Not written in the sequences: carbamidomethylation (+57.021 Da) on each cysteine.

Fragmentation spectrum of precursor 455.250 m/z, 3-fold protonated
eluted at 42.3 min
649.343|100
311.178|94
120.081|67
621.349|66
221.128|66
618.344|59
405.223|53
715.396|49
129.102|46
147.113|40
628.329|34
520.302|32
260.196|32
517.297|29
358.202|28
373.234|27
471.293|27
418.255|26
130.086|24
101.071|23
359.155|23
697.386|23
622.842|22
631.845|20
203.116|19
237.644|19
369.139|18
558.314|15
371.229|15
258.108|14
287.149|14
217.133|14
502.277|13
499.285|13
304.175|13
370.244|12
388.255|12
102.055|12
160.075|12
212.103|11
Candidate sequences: {"TFRPFPTEQIK": "99%"}
PTMs: none
Molecular formula: C64H98N16O17
Matched intensity: 73%
Bond coverage: 10 of 10
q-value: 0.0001
Observed mass: 1362.728 Da
Peak assignments: 101.07 imm(Q), 102.06 imm(E), 120.08 imm(F), 129.10 y1-H2O, 130.09 y1-NH3, 147.11 y1, 203.12 b3 2+, 221.13 a2, 258.11 int. EQ, 260.20 y2, 304.18 int. FR, 358.20 y6 2+, 359.16 int. TEQ, 370.24 y3-H2O, 371.23 y3-NH3, 388.26 y3, 405.22 b3, 499.29 y4-H2O, 502.28 b4, 517.30 y4, 558.31 y9 2+, 618.34 y5, 621.35 a5, 622.84 y10-H2O 2+, 631.85 y10 2+, 649.34 b5, 697.39 y6-H2O, 715.40 y6

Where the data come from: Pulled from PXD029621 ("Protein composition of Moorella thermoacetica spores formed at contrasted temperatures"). Derived from Moorella thermoacetica ATCC 39073. Protease: trypsin. The peptide ions were fragmented by HCD; the mass spectrometer was Exactive Plus.